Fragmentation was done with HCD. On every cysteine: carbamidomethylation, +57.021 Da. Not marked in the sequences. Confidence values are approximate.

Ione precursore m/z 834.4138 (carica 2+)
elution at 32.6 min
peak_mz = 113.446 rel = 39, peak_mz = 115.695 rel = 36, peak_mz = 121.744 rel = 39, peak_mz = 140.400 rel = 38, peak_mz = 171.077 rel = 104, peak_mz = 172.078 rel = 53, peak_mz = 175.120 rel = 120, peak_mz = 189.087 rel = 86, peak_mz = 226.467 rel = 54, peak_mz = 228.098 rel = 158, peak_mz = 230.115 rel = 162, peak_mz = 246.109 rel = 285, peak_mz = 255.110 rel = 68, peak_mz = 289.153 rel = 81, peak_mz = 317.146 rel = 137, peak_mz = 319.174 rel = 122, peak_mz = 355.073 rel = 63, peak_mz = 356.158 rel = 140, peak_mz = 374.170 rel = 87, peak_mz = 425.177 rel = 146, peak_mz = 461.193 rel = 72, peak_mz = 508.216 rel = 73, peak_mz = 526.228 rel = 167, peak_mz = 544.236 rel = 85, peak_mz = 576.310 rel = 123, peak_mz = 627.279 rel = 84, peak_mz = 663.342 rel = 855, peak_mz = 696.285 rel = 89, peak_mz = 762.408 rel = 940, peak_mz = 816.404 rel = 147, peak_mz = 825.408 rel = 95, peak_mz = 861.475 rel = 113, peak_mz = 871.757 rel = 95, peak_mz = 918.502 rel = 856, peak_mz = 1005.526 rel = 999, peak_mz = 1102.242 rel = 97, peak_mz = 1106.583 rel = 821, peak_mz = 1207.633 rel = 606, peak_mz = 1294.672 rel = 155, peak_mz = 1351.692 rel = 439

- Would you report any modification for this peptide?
  No, there is none to report.

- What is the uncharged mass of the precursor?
  1666.813 Da, from (m/z − 1.00728) × 2.

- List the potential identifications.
  TSGAGSTTSGVVSGSLGSR, probability 0.99

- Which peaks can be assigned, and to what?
  171.077 b2-H2O+, 175.120 y1+, 189.087 b2+, 228.098 b3-H2O+, 246.109 b3+, 289.153 a4+, 317.146 b4+, 319.174 y3+, 356.158 b5-H2O+, 374.170 b5+, 461.193 b6+, 544.236 b7-H2O+, 576.310 y6+, 663.342 y7+, 762.408 y8+, 825.408 p-H2O++, 861.475 y9+, 918.502 y10+, 1005.526 y11+, 1106.583 y12+, 1207.633 y13+, 1294.672 y14+, 1351.692 y15+

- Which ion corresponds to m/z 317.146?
  Ion b4+ is the peak at m/z 317.146: the first 4 residues (TSGA), charge 1+.